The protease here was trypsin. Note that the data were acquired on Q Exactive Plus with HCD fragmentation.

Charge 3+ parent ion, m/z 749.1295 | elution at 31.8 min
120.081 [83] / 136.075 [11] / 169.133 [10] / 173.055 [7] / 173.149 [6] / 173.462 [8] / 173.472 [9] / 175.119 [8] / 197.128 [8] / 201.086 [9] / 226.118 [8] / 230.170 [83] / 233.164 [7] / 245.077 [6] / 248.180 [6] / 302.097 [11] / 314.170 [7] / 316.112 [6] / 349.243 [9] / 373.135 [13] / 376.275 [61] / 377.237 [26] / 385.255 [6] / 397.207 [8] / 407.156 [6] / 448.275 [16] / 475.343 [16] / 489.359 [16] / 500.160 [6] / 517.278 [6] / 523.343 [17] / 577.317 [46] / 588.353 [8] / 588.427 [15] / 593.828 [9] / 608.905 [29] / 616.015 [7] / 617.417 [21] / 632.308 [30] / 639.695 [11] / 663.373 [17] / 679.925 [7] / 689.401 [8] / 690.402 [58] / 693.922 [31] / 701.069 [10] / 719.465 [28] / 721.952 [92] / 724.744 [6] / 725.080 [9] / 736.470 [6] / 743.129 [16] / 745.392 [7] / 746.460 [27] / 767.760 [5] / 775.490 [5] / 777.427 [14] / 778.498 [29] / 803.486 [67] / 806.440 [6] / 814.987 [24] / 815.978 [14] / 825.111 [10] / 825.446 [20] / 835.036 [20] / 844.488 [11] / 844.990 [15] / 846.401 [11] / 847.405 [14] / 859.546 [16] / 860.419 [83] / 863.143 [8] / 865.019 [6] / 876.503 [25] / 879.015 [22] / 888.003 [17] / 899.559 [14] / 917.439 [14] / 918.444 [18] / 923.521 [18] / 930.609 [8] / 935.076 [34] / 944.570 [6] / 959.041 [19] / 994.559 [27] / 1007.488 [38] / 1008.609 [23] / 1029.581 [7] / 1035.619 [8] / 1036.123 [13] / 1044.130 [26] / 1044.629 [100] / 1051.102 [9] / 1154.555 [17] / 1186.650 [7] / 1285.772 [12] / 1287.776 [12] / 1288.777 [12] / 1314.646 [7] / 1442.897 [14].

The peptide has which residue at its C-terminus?
That is lysine (K).

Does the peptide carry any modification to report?
Yes, specifically a TMT 6/10/11-plex tag on the N-terminus, a TMT 6/10/11-plex tag on K8 and a TMT 6/10/11-plex tag on K13.

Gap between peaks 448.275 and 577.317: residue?
For a gap of 129.042, the match is glutamate (E), with residue mass 129.043.

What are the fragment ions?
376.275 y1; 489.359 y2; 617.417 y3; 746.460 y4; 859.546 y5; 608.905 y6^2+; 1442.897 y8; 721.952 y8^2+; 778.498 y9^2+; 835.036 y10^2+; 899.559 y11^2+; 935.076 y12^2+; 377.237 b1; 448.275 b2; 577.317 b3; 690.402 b4; 803.486 b5; 1029.581 b7; 693.922 b8^2+; 814.987 b10^2+; 879.015 b11^2+; 349.243 a1; 775.490 a5; 743.129 precursor-H2O^3+; 201.086 int. AE; 314.170 int. AEL; 120.081 immonium F; 230.170 intact tag

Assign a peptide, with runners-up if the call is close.
  [+229.1629]-FAELLPEK[+229.1629]IEQIK[+229.1629] | confident

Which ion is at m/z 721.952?
m/z 721.952 represents y8^2+, namely the last 8 residues (PEKIEQIK), charge 2+.

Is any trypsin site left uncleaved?
1, namely after K8.

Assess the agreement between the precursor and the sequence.
The error is -1.6 ppm, given a calculated m/z of 749.1307.